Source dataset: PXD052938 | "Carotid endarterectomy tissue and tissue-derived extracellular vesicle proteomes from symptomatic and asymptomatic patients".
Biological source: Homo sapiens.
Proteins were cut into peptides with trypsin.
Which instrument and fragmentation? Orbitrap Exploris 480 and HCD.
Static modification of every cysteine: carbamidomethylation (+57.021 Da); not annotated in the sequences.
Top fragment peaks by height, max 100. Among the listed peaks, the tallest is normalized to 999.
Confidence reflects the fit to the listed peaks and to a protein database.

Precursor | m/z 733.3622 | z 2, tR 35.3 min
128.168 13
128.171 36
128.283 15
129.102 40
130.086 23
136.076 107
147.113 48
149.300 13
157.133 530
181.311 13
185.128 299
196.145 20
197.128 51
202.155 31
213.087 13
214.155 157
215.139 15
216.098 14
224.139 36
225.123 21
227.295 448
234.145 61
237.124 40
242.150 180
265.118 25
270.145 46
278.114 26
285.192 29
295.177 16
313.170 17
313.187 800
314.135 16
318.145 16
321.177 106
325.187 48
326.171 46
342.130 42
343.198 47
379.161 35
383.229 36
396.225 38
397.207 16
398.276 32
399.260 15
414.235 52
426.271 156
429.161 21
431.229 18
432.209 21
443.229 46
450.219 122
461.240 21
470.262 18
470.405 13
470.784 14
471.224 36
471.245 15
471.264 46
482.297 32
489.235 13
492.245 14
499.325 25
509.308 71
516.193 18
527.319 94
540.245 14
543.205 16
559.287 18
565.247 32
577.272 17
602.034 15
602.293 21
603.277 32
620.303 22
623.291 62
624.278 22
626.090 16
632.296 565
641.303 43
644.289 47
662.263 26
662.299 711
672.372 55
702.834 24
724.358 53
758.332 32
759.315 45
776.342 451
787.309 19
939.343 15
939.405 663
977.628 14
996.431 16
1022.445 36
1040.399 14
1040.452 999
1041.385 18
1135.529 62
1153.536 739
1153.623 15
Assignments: 129.102 [y1-18]; 130.086 [y1-17]; 136.076 [immonium Y]; 147.113 [y1]; 157.133 [a2]; 185.128 [b2]; 197.128 [internal LT-18]; 213.087 [internal PD]; 214.155 [internal IQ-28]; 215.139 [internal LT]; 234.145 [y2]; 237.124 [internal TY-28]; 242.150 [internal IQ]; 265.118 [internal TY]; 278.114 [internal YN]; 285.192 [a3]; 295.177 [b3-18]; 313.187 [b3]; 321.177 [y3]; 325.187 [internal QLT-18]; 342.130 [internal PDE]; 343.198 [internal QLT]; 379.161 [internal TYN]; 398.276 [a4]; 426.271 [b4]; 429.161 [internal PDES]; 432.209 [y4-18]; 450.219 [y4]; 492.245 [internal LTYN]; 499.325 [a5]; 509.308 [b5-18]; 516.193 [internal PDESS]; 527.319 [b5]; 565.247 [y5]; 577.272 [y10^2+]; 632.296 [y11-18^2+]; 641.303 [y11^2+]; 644.289 [y6-18]; 662.299 [y6]; 672.372 [b6-18]; 724.358 [prec-18^2+]; 758.332 [y7-18]; 759.315 [y7-17]; 776.342 [y7]; 939.405 [y8]; 1022.445 [y9-18]; 1040.452 [y9]; 1135.529 [y10-18]; 1153.536 [y10]
ID: AIQLTYNPDESSK
Est. probability: 0.99
PTMs: none; Formula: C63H100N16O24; Theoretical neutral mass: 1464.7096 Da; Precursor mass error: +0.1 ppm; Backbone bonds with an ion: 11 of 12; Protein's organism: Homo sapiens; Measured neutral mass: 1464.710 Da; Order taken from the database: A1-I2